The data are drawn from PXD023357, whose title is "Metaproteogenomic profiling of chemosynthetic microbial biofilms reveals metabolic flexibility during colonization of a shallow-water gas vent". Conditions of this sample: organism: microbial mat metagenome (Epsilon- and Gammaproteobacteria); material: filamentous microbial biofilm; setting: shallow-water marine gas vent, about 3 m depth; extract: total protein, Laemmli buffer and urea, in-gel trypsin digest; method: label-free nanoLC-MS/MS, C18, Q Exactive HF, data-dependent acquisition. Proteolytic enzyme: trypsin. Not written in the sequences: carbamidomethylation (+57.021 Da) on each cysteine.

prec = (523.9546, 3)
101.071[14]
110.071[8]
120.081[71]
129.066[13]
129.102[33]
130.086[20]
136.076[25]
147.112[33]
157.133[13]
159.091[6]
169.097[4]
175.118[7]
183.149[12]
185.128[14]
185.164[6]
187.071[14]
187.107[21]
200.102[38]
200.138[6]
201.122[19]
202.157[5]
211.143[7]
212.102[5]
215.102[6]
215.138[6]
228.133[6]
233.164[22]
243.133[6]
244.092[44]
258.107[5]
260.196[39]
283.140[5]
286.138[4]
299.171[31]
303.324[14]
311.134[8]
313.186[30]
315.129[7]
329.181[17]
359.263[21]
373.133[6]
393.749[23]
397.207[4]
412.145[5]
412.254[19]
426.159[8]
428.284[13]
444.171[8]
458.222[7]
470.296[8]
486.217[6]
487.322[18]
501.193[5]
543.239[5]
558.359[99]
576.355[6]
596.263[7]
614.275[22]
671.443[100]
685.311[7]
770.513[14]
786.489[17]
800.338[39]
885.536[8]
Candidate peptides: {"AGDIEGAADVLAQVLK": "99%"}
Modifications: none
Chemical formula: C68H116N18O24
Theoretical neutral mass: 1568.8410 Da
Bond coverage: 13 of 15
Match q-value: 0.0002
Measured neutral mass: 1568.842 Da
Stretches of unproven order: A1-G2, I4-E5
Interpreted peaks: y1 147.112, y2 260.196, y3 359.263, y4 487.322, y5 558.359, y6 671.443, y7 770.513, y8 885.536, b2 129.066, b3 244.092, b5 486.217, b6 543.239, b7 614.275, b8 685.311, b9 800.338, y1-H2O 129.102, y1-NH3 130.086, y4-NH3 470.296, b7-H2O 596.263, a2 101.071, a5 458.222, int. LA-CO 157.133, int. LA 185.128, int. EG 187.071, int. DV-CO 187.107, int. AQ 200.102, int. QV-CO 200.138, int. DV 215.102, int. IE-CO 215.138, int. QV 228.133, int. IE 243.133, int. EGA 258.107, int. GDI 286.138, int. AQV 299.171, int. LAQ 313.186, int. GAAD 315.129, int. VLAQ 412.254